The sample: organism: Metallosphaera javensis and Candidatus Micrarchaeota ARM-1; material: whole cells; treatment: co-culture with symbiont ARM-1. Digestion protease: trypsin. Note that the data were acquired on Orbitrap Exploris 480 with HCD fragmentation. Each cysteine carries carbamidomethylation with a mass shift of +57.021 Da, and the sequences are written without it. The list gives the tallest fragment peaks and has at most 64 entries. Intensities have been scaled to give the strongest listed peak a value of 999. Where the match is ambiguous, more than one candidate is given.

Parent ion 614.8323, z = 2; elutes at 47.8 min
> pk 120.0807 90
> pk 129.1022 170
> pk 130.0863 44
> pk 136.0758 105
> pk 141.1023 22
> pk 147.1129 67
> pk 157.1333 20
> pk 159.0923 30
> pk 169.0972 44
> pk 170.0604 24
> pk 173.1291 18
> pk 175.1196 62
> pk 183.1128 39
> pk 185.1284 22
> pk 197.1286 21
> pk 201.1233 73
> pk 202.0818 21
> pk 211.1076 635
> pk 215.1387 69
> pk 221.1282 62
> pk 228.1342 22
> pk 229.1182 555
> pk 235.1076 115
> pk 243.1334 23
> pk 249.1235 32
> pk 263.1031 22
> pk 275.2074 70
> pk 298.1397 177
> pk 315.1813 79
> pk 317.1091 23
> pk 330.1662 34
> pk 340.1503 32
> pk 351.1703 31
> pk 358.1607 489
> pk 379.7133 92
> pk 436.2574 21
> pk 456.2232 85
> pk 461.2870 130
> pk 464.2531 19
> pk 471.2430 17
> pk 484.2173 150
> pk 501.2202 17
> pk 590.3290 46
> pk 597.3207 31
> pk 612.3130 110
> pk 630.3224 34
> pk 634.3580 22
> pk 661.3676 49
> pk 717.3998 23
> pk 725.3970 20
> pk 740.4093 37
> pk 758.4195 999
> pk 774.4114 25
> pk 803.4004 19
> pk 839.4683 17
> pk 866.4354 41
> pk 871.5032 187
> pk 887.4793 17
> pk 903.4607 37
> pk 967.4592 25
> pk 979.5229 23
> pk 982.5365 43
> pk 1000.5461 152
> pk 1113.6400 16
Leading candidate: [+42.0106]-SVEIPAEWKK - 99%
Elemental formula: C57H89N13O17 | Calculated monoisotopic mass: 1227.6499 Da | Error: +0.1 ppm | Matched intensity: 79% | Precursor neutral mass: 1227.650 Da | Order not fixed by the main ion series: S1-V2
Annotated peaks: {"y1-H2O": 129.1022, "y1-NH3": 130.0863, "int. PA-CO": 141.1023, "y1": 147.1129, "W immonium": 159.0923, "int. PA": 169.0972, "a2": 201.1233, "b2-H2O": 211.1076, "int. EI-CO": 215.1387, "b2": 229.1182, "int. EI": 243.1334, "y2": 275.2074, "int. PAE": 298.1397, "int. WK": 315.1813, "a3": 330.1662, "b3-H2O": 340.1503, "b3": 358.1607, "y6++": 379.7133, "y7++": 436.2574, "y3": 461.2870, "b4": 471.2430, "int. PAEW": 484.2173, "y4": 590.3290, "int. PAEWK": 612.3130, "y5": 661.3676, "y6-H2O": 740.4093, "y6": 758.4195, "y7": 871.5032, "y8-H2O": 982.5365, "y8": 1000.5461}